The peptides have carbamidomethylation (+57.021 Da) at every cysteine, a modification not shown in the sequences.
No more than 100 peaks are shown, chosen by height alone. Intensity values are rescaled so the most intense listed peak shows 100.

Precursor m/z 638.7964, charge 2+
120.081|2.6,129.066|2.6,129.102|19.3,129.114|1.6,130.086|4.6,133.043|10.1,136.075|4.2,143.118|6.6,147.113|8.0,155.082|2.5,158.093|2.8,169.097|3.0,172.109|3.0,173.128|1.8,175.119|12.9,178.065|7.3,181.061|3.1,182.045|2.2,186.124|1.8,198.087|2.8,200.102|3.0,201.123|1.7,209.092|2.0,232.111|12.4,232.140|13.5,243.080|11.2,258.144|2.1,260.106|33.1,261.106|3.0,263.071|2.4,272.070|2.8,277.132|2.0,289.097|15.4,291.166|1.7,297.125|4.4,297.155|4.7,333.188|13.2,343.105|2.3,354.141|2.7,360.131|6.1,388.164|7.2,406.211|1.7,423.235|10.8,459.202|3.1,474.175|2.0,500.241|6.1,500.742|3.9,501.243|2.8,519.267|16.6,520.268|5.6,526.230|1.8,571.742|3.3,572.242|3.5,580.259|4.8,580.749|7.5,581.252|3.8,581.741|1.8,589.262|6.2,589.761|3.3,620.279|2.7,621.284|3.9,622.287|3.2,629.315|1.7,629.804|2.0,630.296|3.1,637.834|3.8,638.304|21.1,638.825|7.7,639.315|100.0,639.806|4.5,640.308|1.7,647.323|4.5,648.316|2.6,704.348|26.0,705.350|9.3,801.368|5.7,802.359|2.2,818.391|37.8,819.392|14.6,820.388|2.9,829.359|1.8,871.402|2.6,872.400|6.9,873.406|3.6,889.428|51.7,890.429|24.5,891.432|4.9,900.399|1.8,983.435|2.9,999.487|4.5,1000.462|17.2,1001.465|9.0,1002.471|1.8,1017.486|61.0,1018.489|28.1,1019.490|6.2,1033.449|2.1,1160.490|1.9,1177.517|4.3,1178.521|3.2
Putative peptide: VCQANGQWTGR, almost certain, 99%
Mods: only the fixed ones; Calculated mass: 1275.5779 Da; Precursor error: +0.3 ppm; Share of listed intensity explained: 62%; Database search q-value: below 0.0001; Observed mass: 1275.578 Da
Peaks accounted for: y9 = 1017.486, y8 = 889.428, y7 = 818.391, b2 = 260.106, y9 iso1 = 1018.489, y6 = 704.348, y8 iso1 = 890.429, y9-17 = 1000.462, y4 = 519.267, int. CQ = 289.097, y7 iso1 = 819.392, y2 = 232.140, y3 = 333.188, y1 = 175.119, a2 = 232.111, C(cam) immonium = 133.043, y6 iso1 = 705.350, y9-17 iso1 = 1001.465, y10-17^2 = 580.749, b3 = 388.164, y8-17 = 872.400, y10^2 = 589.262, y9 iso2 = 1019.490, y9-18^2 = 500.241, y7-17 = 801.368, y4 iso1 = 520.268, y8 iso2 = 891.432, y10-18^2 = 580.259, y5 = 647.323, y10 = 1177.517, y9-18^2 iso1 = 500.742, y10-17^2 iso1 = 581.252, y8-17 iso1 = 873.406, y10^2 iso1 = 589.761, y10 iso1 = 1178.521, y5-17 = 630.296, b4 = 459.202, int. QA = 200.102, int. QA-28 = 172.109, y7 iso2 = 820.388, y1-17 = 158.093, y9-18^2 iso2 = 501.243, int. CQAN = 474.175, y10-17 = 1160.490, y9-17 iso2 = 1002.471, y5-18 = 629.315, R immonium = 129.114

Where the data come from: The sample derives from Dicentrarchus labrax. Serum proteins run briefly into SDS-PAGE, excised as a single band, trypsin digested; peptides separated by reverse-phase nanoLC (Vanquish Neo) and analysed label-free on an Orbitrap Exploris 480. enzyme=trypsin. Acquired on Orbitrap Exploris 480.